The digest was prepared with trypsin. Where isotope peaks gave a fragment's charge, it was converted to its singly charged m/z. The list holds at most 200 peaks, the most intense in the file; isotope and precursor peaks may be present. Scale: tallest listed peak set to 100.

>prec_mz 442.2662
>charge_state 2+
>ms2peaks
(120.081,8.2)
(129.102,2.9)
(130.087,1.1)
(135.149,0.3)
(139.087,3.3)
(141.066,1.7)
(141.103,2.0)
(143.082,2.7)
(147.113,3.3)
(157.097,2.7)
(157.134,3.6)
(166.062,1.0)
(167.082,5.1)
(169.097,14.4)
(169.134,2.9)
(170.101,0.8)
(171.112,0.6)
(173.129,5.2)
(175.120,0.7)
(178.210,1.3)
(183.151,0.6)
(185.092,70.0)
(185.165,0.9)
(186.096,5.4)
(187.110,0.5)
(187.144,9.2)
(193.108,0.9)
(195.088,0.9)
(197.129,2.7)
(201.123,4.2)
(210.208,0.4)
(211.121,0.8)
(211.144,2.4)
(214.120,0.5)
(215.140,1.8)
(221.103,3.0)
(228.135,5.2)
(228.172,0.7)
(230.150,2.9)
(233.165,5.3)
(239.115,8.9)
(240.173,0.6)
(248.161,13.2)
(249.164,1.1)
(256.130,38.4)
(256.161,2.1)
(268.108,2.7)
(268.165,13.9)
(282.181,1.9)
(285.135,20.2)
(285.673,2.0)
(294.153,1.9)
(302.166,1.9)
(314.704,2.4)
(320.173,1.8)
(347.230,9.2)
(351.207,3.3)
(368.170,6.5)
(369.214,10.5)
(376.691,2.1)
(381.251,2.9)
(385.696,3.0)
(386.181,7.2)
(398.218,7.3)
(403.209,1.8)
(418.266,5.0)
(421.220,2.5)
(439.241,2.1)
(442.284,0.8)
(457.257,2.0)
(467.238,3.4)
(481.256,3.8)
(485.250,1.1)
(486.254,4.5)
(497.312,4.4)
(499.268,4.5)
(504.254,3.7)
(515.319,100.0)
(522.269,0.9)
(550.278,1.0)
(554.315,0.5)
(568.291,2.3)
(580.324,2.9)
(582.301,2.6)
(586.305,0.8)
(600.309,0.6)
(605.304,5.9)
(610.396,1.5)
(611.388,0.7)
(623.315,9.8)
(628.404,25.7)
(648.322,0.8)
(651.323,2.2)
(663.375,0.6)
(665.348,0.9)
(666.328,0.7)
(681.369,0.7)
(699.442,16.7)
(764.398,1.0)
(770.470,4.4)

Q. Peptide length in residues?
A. Residue count: 9.

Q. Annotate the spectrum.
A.
| m/z | ion |
|---|---|
| 147.113 | y1 +K |
| 248.161 | y2 +T |
| 347.230 | y3 +V |
| 418.266 | y4 +A |
| 515.319 | y5 +P |
| 628.404 | y6 +I |
| 314.704 | y6²⁺ |
| 699.442 | y7 +A |
| 185.092 | b2 +[+42.0106]-AA |
| 256.130 | b3 +A |
| 369.214 | b4 +I |
| 129.102 | y1-H2O |
| 130.087 | y1-NH3 |
| 230.150 | y2-H2O |
| 201.123 | y4-NH3²⁺ |
| 497.312 | y5-H2O |
| 610.396 | y6-H2O |
| 167.082 | b2-H2O |
| 351.207 | b4-H2O |
| 157.097 | a2 |
| 228.135 | a3 |
| 141.103 | int(PA-CO) |
| 143.082 | int(AA) |
| 169.097 | int(PA) |
| 171.112 | int(AV) |
| 183.151 | int(IP-CO) |
| 211.144 | int(IP) |
| 268.165 | int(PAV) |
| 282.181 | int(AIP) |
| 381.251 | int(IPAV) |
| 170.101 | int(PA) isotope |
| 186.096 | b2 isotope |
| 249.164 | y2 isotope |

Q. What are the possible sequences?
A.
1) [+42.0106]-AAAIPAVTK: firm

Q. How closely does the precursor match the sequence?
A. The theoretical m/z is 442.2660, which gives an error of +0.4 ppm.

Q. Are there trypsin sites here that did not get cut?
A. Zero.